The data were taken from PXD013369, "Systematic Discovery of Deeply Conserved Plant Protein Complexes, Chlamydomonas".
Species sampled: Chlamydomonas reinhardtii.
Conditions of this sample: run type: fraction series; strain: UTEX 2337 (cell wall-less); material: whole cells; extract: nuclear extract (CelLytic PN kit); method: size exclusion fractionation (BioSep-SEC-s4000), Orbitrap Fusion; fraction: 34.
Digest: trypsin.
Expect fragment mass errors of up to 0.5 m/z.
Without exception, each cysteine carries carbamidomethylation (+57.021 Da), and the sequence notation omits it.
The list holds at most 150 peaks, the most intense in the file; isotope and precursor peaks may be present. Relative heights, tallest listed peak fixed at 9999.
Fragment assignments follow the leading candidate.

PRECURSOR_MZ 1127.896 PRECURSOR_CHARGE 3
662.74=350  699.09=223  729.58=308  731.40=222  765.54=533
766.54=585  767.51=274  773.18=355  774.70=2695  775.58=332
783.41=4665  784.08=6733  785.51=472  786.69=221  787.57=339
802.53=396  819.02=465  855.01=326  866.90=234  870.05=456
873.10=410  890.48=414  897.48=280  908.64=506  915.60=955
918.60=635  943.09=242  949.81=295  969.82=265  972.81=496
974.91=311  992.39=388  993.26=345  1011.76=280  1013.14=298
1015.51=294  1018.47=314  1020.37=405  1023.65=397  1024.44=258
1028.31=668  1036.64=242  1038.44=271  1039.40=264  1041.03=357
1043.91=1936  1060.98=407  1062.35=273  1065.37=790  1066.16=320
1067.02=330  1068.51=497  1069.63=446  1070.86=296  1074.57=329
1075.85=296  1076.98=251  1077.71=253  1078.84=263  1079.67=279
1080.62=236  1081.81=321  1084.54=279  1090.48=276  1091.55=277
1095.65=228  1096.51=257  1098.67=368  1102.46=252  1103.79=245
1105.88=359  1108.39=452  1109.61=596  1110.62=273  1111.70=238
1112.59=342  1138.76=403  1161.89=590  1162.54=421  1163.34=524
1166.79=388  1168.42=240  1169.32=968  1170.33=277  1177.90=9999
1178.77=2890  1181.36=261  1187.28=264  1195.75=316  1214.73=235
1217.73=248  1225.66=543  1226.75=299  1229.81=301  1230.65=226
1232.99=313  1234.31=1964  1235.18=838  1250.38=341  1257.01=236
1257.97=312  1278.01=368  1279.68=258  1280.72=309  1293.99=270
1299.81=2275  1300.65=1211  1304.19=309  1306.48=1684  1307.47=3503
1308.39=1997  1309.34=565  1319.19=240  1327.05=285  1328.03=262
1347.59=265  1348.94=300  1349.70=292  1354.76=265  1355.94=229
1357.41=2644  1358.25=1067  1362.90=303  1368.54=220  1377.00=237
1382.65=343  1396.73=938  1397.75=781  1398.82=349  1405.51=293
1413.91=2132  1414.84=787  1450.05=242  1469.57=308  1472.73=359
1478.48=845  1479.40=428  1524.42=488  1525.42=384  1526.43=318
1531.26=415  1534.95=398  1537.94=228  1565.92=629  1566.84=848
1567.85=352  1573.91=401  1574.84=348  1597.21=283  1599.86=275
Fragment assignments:
mz,ion
1177.90,y23^2
1234.31,y24^2
1299.81,y25^2
1357.41,y26^2
1413.91,y27^2
1478.48,y28^2
915.60,b8
784.08,b14^2 or b7
1566.84,b14 or b30-H2O^2
Likeliest peptide: ALELELDMLPQGQQARPHESPQALGNTAGPGR 0.90
Modified residues: none
Monoisotopic mass: 3380.6895 Da
Bond coverage: 6 of 31
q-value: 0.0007
From protein: RNase III domain-containing protein (CHLRE_11g482841v5, A0A2K3D8V4)
Location: 71-102
Organism: Chlamydomonas reinhardtii
Observed mass: 3380.666 Da
Order not fixed by the main ion series: A1-L4, P10-R32